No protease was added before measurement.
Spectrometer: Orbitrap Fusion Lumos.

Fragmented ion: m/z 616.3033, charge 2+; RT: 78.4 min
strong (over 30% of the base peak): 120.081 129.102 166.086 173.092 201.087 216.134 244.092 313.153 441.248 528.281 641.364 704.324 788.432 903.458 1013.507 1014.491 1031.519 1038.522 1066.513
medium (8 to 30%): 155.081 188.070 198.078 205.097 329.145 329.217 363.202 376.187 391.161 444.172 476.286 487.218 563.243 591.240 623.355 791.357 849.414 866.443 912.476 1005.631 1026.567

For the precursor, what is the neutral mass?
M = (m/z − 1.00728) × 2 = 1230.592 Da.

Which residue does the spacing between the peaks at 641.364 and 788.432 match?
That is a gap of 147.068, so it matches phenylalanine (F) (residue mass 147.068).

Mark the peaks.
166.086 y1, 313.153 y2, 441.248 y3, 528.281 y4, 641.364 y5, 788.432 y6, 903.458 y7, 1031.519 y8, 201.087 b2, 329.145 b3, 444.172 b4, 591.240 b5, 704.324 b6, 791.357 b7, 1066.513 b9, 623.355 y5-H2O, 1013.507 y8-H2O, 1014.491 y8-NH3, 173.092 a2, 563.243 a5, 1038.522 a9, 216.134 internal SK, 244.092 internal QD, 329.217 internal ISK, 363.202 internal SKF, 376.187 internal DFI, 391.161 internal QDF, 476.286 internal FISK, 120.081 imm(F)

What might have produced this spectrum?
AEQDFISKFF (confidence 0.99)

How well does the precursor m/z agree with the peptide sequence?
Computed m/z 616.3033, giving 0.0 ppm error.

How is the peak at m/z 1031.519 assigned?
That's y8 at m/z 1031.519, in other words the last 8 residues (QDFISKFF), charge 1+.

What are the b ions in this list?
b2, b3, b4, b5, b6, b7 and b9.

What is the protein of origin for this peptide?
Exocyst complex component 1 (EXOC1, Q9NV70), residues 528 to 537.